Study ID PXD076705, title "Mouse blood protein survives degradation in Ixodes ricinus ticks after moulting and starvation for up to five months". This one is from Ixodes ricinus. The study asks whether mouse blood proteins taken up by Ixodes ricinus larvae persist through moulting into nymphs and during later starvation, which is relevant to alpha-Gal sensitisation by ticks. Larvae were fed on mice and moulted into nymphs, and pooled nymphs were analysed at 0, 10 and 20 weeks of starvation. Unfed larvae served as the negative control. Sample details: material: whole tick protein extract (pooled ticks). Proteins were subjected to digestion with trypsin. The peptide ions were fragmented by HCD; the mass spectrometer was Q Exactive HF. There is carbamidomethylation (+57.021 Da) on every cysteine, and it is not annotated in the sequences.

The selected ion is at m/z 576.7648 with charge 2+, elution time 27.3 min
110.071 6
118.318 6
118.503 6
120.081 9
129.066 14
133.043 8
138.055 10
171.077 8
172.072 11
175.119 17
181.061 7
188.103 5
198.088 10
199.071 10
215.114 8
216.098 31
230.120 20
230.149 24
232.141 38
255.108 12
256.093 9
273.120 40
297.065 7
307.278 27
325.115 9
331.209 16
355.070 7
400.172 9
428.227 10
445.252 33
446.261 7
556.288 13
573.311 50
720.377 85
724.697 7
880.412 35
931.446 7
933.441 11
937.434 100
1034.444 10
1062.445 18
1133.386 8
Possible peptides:
1. TNGCFQNVGR (confident, 99%)
Chemical formula: C46H73N17O16S; Theoretical neutral mass: 1151.5142 Da; Bonds covered: 8 of 9; Measured neutral mass: 1151.515 Da
Fragment assignments:
175.119: y_1
232.141: y_2
331.209: y_3
445.252: y_4
573.311: y_5
720.377: y_6
880.412: y_7
937.434: y_8
216.098: b_2
273.120: b_3
215.114: y_2-NH3
428.227: y_4-NH3
556.288: y_5-NH3
1034.444: y_9-NH3
198.088: b_2-H2O
199.071: b_2-NH3
255.108: b_3-H2O
256.093: b_3-NH3
188.103: a_2
172.072: int(NG)
120.081: imm(F)
133.043: imm(C(cam))